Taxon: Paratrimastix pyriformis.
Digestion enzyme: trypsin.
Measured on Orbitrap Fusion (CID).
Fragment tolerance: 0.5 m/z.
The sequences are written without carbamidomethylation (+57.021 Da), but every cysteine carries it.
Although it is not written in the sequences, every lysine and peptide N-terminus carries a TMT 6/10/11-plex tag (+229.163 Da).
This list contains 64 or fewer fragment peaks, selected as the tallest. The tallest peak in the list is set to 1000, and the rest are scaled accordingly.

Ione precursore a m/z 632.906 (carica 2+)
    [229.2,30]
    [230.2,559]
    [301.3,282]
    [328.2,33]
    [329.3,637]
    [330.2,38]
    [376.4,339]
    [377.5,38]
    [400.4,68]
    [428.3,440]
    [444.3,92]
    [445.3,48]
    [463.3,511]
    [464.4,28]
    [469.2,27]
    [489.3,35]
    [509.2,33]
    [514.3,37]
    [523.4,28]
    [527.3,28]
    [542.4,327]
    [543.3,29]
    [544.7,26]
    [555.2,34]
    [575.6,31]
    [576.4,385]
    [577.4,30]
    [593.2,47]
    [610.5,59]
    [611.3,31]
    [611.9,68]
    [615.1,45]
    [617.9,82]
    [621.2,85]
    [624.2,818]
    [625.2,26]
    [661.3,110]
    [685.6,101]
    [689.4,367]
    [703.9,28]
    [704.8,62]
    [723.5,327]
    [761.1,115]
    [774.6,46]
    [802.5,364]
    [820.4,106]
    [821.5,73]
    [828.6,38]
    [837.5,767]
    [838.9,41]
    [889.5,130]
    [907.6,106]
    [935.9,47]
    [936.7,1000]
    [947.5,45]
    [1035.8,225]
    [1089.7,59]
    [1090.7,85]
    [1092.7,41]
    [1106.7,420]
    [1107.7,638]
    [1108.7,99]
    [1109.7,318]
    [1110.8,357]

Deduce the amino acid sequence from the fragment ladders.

Precursor: m/z 632.906; charge: 2+; neutral mass: 1263.797 Da.

y series, C-terminal residue first, counted from water plus a proton (19.018):
y1 376.4: +357.4 = K(+229.16)
y2 463.3: +86.9 = S
y3 576.4: +113.1 = L/I
y4 723.5: +147.1 = F
y5 837.5: +114.0 = N
y6 936.7: +99.2 = V
Remainder from the last y ion to MH+: 328.1 = V with the terminal +229.16

Reading from the N-terminal end, the b series starts at a proton (1.007):
b1 329.3: +328.3 = V with the terminal +229.16
b2 428.3: +99.0 = V
b3 542.4: +114.1 = N
b4 689.4: +147.0 = F
b5 802.5: +113.1 = L/I
b6 889.5: +87.0 = S
(MH+ - H2O) less the final b ion: 357.3 = K(+229.16)

For the matched peptide, VVNFLSK, the calculated mass is 1263.796 Da. The masses do not tell L from I, so that choice is not read from the ladders.

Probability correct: 99%
Marked peaks: a1 (301.3) | b1 (329.3) | y1 (376.4) | y1 isotope (377.5) | a2 (400.4) | b2 (428.3) | y2 (463.3) | y2 isotope (464.4) | a3 (514.3) | b3 (542.4) | b3 isotope (543.3) | y3 (576.4) | y3 isotope (577.4) | precursor-H2O++ (624.2) | a4 (661.3) | b4 (689.4) | y4 (723.5) | a5 (774.6) | b5 (802.5) | y5-NH3 (820.4) | y5 (837.5) | b6 (889.5) | y6 (936.7)